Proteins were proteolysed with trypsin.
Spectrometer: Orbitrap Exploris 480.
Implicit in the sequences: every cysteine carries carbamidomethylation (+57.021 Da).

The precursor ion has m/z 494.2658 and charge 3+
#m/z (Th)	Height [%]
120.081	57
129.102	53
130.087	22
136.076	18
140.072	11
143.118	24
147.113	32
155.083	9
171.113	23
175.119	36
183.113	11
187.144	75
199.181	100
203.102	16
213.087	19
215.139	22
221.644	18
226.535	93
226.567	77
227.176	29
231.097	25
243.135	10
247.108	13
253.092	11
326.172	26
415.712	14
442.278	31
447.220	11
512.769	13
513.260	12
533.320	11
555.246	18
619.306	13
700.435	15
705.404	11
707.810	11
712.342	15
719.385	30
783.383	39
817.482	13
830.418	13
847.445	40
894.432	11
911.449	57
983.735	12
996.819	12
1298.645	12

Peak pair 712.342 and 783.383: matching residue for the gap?
The residue mass of alanine (A) is 71.037, which matches the gap of 71.041.

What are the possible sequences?
LLETIQADM(ox)FKR - very high

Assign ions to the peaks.
y1 (175.119) | y5 (712.342) | y6 (783.383) | y7 (911.449) | y8(2+) (512.769) | b2 (227.176) | y4-CH4SO (533.320) | y6-CH4SO (719.385) | y7-CH4SO (847.445) | y7-H2O(2+) (447.220) | y10-NH3(2+) (619.306) | a2 (199.181) | immonium F (120.081)

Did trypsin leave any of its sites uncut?
1 missed: after K11.

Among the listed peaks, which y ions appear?
y1, y5, y6, y7 and y8.

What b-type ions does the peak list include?
b2.